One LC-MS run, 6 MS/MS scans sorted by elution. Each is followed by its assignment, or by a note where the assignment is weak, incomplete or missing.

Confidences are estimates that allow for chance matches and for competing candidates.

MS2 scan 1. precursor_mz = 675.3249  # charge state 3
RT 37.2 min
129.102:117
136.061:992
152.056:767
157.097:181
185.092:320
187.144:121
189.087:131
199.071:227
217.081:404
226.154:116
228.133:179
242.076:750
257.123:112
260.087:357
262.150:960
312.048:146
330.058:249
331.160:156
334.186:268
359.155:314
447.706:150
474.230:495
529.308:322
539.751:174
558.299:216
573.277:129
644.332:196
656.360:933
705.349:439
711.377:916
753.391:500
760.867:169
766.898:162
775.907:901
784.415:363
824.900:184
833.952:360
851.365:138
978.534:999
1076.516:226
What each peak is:
  262.150 y2
  199.071 b2
  824.900 b16^2+
Putative peptide: [-17.0265]-QSSAVSSALALGPRY[+79.9663]PNSR
Match confidence: very low
Other contenders: [-17.0265]-QSS[+79.9663]AVSSALALGPRYPNSR (very low)
The site of the modification is ambiguous.

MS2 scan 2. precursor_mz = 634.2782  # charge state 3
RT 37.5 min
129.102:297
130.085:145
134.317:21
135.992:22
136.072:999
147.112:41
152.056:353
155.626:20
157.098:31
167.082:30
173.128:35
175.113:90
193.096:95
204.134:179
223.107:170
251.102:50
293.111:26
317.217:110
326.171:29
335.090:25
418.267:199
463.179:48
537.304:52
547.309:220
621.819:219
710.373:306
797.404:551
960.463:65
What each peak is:
  147.112 y1
  204.134 y2
  317.217 y3
  418.267 y4
  547.309 y5
  710.373 y6
  797.404 y7
  960.463 y8
  129.102 y1-H2O
  130.085 y1-NH3
  157.098 b3-H2O^2+
  223.107 YS-CO internal
  251.102 YS internal
  293.111 YE internal
Putative peptide: TTKS[+79.9663]PSDSGYSYETIGK
Match confidence: low
Other contenders: TTKSPS[+79.9663]DSGYSYETIGK (very low); T[+79.9663]TKSPSDSGYSYETIGK (very low); TTKSPSDS[+79.9663]GYSYETIGK (very low)
The site of the modification is ambiguous.

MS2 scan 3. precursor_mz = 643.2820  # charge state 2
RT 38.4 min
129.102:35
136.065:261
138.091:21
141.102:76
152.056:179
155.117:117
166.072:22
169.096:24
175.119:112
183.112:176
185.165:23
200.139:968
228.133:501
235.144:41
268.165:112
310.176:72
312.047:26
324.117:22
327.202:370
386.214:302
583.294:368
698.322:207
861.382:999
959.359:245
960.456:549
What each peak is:
  175.119 y1
  386.214 y3
  959.359 y7
  228.133 b2
  327.202 b3
  583.294 y5-H3PO4
  698.322 y6-H3PO4
  861.382 y7-H3PO4
  960.456 y8-H3PO4
  310.176 b3-NH3
  200.139 a2
Putative peptide: NLVYDQS[+79.9663]PNR
Match confidence: high
Other contenders: none found

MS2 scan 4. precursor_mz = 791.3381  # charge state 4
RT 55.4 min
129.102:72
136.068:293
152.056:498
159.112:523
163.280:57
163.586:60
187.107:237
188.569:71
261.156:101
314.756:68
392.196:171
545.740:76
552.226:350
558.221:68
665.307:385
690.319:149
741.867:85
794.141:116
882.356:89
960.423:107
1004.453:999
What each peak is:
  261.156 y3
  392.196 y4
  552.226 y5
  665.307 y6
  187.107 b2
  129.102 y1-H2O
  159.112 a2
Putative peptide: SVT[+79.9663]PDSLGHT[+79.9663]PPARGEEELSNYIC[+57.0215]MGGK
Match confidence: very low
Other contenders: SVT[+79.9663]PDS[+79.9663]LGHTPPARGEEELSNYIC[+57.0215]MGGK (very low); SVT[+79.9663]PDSLGHTPPARGEEELS[+79.9663]NYIC[+57.0215]MGGK (very low); SVTPDS[+79.9663]LGHT[+79.9663]PPARGEEELSNYIC[+57.0215]MGGK (very low)
The site of the modification is ambiguous.

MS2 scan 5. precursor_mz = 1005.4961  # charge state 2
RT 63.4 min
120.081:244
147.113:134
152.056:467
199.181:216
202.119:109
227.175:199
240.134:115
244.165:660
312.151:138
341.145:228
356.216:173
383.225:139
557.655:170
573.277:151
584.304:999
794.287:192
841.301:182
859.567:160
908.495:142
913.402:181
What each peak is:
  147.113 y1
  244.165 y2
  584.304 y5
  227.175 b2
  356.216 b3
  199.181 a2
  341.145 PQD internal
Putative peptide: ILESITVSSLMAT[+79.9663]PQDPK
Match confidence: low
Other contenders: ILESITVS[+79.9663]SLMATPQDPK (very low); ILESITVSS[+79.9663]LMATPQDPK (very low); ILESIT[+79.9663]VSSLMATPQDPK (very low)
The site of the modification is ambiguous.

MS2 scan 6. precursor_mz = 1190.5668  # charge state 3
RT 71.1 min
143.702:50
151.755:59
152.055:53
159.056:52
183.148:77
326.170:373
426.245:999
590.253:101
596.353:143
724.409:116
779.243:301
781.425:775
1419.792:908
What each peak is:
  426.245 y4
  596.353 y6
  724.409 y8
  781.425 y9
  1419.792 y15
  326.170 PDL internal
  779.243 PC[+57.0215]S[+79.9663]PQE internal
Putative peptide: GESVASTASSVPC[+57.0215]S[+79.9663]PQEPDLAPLDLSLGGAGIPGPR
Match confidence: very low
Other contenders: GESVAS[+79.9663]TASSVPC[+57.0215]SPQEPDLAPLDLSLGGAGIPGPR (very low); GESVASTASS[+79.9663]VPC[+57.0215]SPQEPDLAPLDLSLGGAGIPGPR (very low); GES[+79.9663]VASTASSVPC[+57.0215]SPQEPDLAPLDLSLGGAGIPGPR (very low)
The site of the modification is ambiguous.

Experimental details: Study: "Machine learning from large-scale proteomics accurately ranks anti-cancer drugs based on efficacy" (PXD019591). The sample was taken from Homo sapiens. Proteomic and phosphoproteomic profiling of a panel of AML, esophageal and hepatocellular carcinoma cell lines, each grown in three independent cultures, to train a machine learning model that ranks anti-cancer drugs by efficacy. Runs are basal profiles without drug treatment. Conditions of this sample: material: cancer cell line. Protease used: trypsin. Instrument of acquisition: Q Exactive Plus.